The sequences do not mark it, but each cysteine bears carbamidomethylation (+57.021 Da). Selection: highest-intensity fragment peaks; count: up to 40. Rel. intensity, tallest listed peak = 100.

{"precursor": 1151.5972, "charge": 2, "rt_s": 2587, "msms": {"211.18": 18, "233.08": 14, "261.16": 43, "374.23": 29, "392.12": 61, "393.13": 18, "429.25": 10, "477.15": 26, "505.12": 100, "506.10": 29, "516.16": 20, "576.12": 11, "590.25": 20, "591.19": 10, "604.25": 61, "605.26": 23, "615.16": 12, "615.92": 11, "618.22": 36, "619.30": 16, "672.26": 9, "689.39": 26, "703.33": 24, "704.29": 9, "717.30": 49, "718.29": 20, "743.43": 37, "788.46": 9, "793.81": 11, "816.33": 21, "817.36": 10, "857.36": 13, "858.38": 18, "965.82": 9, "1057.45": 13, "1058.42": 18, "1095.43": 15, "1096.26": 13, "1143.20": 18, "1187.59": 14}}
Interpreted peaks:
211.18,b2
374.23,b3
477.15,a4
505.12,b4
506.10,b4 M+1
516.16,y4
590.25,a5
615.16,y5
618.22,b5
619.30,b5 M+1
689.39,a6
717.30,b6
718.29,b6 M+1
743.43,y7
788.46,a7
816.33,b7
817.36,b7 M+1
857.36,y8
1057.45,y10
Call: IPYMLVVGDQEAENGAVNVRK
Assignment confidence: 0.99
Modifications: none
Chemical formula: C100H164N28O32S
Theoretical neutral mass: 2301.1787 Da
Precursor mass error: +0.5 ppm
Intensity explained: 55%
Bond coverage: 11 of 20
Protein match: Threonine--tRNA ligase 1 (thrS, P18255)
Location: 599-619
Organism: Bacillus subtilis
Precursor neutral mass: 2301.180 Da
Order not shown by the fragments: I1-P2, G8-E11, A12-E13, G15-A16, N18-K21

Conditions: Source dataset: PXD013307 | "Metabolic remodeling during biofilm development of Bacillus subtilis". This one is from Bacillus subtilis subsp. subtilis NCIB 3610 = ATCC 6051 = DSM 10. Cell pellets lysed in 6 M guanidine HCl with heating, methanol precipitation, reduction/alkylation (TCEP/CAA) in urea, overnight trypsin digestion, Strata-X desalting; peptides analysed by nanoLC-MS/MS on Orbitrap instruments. Recorded for this sample: strain: NCIB 3610; material: pellicle biofilm cells; time: 28 h. Proteins were digested with trypsin. How were the ions fragmented? By HCD. MS2 resolution: low (0.5 m/z tolerance).